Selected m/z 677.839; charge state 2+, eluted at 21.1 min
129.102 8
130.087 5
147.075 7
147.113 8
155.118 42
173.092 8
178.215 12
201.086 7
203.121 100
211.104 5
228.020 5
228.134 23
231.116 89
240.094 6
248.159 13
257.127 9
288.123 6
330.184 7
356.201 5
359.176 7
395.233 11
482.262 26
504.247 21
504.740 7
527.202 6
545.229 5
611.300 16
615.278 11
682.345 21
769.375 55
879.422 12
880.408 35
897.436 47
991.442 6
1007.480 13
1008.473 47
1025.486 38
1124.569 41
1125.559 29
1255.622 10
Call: VMVQQSAESFTK
Confidence: high, 99%
PTMs: none
Calculated mass: 1353.6599 Da
Share of listed intensity explained: 82%
Cleavages seen: 11 of 11
Source protein: Uncharacterized protein (I4F81_002438, A0ACC3BPD0)
Measured neutral mass: 1353.663 Da
Order not shown by the fragments: none
Identified fragments: 129.102 = y1-H2O+ | 130.087 = y1-NH3+ | 147.113 = y1+ | 173.092 = int. AE-CO | 201.086 = int. AE | 203.121 = a2+ | 228.134 = int. VQ | 231.116 = b2+ | 248.159 = y2+ | 257.127 = int. QQ | 330.184 = b3+ | 359.176 = int. MVQ | 395.233 = y3+ | 482.262 = y4+ | 504.247 = y9-H2O++ | 504.740 = y9-NH3++ | 611.300 = y5+ | 682.345 = y6+ | 769.375 = y7+ | 879.422 = y8-H2O+ | 880.408 = y8-NH3+ | 897.436 = y8+ | 1007.480 = y9-H2O+ | 1008.473 = y9-NH3+ | 1025.486 = y9+ | 1124.569 = y10+ | 1255.622 = y11+

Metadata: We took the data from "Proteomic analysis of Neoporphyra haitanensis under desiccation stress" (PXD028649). The analysed material came from Pyropia haitanensis. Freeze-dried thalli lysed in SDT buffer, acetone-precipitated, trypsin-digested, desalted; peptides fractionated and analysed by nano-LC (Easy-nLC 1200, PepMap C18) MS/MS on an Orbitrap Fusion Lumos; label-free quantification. The sample: material: thalli; treatment: hydrated (control). The digest was prepared with trypsin. The measurements used Orbitrap Fusion Lumos as the mass spectrometer and HCD for fragmentation.